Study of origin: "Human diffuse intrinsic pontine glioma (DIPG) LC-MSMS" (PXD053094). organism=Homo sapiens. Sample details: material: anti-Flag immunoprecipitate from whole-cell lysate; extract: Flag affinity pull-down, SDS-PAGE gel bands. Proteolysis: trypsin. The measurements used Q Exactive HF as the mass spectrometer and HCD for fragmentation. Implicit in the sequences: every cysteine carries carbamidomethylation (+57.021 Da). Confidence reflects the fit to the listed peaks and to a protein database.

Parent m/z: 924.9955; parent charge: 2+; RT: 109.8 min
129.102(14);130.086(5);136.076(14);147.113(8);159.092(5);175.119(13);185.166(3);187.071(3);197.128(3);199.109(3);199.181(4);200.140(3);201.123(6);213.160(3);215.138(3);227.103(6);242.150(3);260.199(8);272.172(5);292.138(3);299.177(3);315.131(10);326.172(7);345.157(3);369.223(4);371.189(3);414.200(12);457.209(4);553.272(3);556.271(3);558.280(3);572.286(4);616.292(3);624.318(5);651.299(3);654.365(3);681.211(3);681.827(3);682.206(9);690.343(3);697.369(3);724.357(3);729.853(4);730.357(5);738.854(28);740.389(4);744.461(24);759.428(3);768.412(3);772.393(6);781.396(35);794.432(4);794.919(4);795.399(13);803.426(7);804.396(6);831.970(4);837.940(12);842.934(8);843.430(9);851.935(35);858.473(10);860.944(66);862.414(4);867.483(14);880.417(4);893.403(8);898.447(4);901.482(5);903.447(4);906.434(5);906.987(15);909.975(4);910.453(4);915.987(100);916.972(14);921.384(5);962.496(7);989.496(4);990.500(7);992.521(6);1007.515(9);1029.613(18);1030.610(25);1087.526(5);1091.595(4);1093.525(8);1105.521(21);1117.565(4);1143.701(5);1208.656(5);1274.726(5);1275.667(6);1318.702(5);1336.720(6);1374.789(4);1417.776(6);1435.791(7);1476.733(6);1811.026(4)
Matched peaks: 147.113: y1 +K | 260.199: y2 +L | 744.461: y7 | 1208.656: y11 | 1336.720: y12 +Q | 1435.791: y13 +V | 831.970: y15²⁺ +QV | 867.483: y16²⁺ +A | 187.071: b2 +DA | 315.131: b3 +Q | 414.200: b4 +V | 740.389: b7 +VQV | 1105.521: b10 +VLD[Cation:K] | 1476.733: b14 | 129.102: y1-H2O | 130.086: y1-NH3 | 880.417: y8-NH3 | 992.521: y9-H2O | 1091.595: y10-H2O | 1318.702: y12-H2O | 1417.776: y13-H2O | 759.428: y14-NH3²⁺ | 858.473: y16-H2O²⁺ | 1087.526: b10-H2O | 915.987: parent-H2O²⁺
Suggested sequence: DAQVVQVVLDGLSNILK with a potassium ion in place of a proton (+37.956 Da) (unlocalised)
Certainty: 90%
Species: Homo sapiens; Measured neutral mass: 1847.976 Da